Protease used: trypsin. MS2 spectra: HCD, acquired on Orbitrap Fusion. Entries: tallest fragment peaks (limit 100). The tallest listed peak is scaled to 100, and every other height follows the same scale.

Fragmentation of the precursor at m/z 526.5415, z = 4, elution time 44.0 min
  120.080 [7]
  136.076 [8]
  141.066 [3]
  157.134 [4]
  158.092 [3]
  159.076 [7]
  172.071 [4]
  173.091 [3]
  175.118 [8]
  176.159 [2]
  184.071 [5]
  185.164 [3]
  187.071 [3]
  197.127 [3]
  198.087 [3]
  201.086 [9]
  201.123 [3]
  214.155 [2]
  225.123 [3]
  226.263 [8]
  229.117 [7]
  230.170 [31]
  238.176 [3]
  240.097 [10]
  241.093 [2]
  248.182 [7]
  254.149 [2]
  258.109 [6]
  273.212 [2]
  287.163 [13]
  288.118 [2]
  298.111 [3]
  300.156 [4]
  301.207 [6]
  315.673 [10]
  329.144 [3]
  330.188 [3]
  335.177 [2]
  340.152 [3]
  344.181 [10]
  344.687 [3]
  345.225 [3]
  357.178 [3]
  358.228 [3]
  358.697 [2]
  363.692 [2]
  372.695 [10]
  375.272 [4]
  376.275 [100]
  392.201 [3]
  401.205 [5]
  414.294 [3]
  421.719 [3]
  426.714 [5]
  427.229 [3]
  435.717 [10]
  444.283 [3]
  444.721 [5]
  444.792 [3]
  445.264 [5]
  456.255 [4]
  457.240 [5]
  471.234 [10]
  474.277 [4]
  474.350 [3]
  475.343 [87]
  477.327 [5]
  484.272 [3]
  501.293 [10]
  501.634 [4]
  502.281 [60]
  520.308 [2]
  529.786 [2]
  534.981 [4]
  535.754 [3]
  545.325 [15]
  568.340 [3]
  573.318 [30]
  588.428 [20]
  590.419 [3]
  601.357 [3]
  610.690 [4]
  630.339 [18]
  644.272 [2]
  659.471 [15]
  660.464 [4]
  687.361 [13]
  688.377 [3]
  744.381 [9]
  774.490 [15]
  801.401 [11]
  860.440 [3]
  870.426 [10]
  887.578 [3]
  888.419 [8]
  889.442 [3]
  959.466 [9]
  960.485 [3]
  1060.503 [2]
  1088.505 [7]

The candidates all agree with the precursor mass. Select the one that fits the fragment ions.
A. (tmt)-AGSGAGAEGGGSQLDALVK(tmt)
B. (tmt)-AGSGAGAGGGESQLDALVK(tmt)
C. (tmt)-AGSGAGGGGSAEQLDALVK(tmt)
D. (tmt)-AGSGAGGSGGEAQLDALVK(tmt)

The answer is C. Matched fragment ions of the b and y series: 14 for A, 14 for B, 17 for C and 15 for D.

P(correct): 0.99
Annotated peaks: 141.07 int. SA-H2O | 159.08 int. SA | 172.07 int. GGG | 173.09 int. AE-CO | 187.07 int. DA | 201.09 int. AE | 201.12 int. LD-CO | 229.12 int. LD | 230.17 intact tag | 238.18 y2++ | 240.10 int. EQ-H2O | 258.11 int. EQ | 273.21 a1 | 288.12 int. SAE | 300.16 int. LDA | 301.21 b1 | 329.14 int. AEQ | 357.18 int. QLD | 358.23 b2 | 376.28 y1 | 445.26 b3 | 475.34 y2 | 484.27 b4-H2O | 502.28 b4 | 545.33 a5 | 573.32 b5 | 588.43 y3 | 630.34 b6 | 687.36 b7 | 744.38 b8 | 774.49 y5 | 801.40 b9 | 870.43 b10-H2O | 887.58 y6 | 959.47 b11 | 1088.51 b12